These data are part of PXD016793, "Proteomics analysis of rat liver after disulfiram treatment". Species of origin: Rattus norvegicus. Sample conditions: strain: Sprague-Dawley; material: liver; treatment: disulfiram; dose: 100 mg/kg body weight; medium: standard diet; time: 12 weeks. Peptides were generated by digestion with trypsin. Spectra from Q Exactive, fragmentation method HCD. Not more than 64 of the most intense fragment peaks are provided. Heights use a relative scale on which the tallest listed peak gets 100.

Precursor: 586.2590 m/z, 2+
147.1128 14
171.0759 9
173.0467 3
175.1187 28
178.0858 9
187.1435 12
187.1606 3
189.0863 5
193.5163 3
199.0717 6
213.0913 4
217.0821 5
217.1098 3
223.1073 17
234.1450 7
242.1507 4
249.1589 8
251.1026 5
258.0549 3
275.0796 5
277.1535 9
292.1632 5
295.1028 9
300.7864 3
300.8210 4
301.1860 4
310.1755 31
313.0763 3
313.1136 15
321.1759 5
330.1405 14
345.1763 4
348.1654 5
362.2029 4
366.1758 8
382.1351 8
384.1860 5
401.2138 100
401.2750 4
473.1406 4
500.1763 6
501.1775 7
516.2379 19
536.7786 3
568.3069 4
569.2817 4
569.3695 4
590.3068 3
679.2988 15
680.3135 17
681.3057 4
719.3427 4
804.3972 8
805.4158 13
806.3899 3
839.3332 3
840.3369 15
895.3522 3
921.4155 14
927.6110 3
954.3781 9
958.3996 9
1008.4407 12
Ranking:
  YSSDEDLQSK (prob. 90%)
Mods: none | Theoretical neutral mass: 1170.5041 Da | Error: -0.5 ppm | Protein: Allograft inflammatory factor 1 (Aif1, P55009) | Protein's organism: Rattus norvegicus
Marked peaks:
147.1128 → y1
223.1073 → a2
234.1450 → y2
251.1026 → b2
345.1763 → y3-NH3
362.2029 → y3
921.4155 → y8
1008.4407 → y9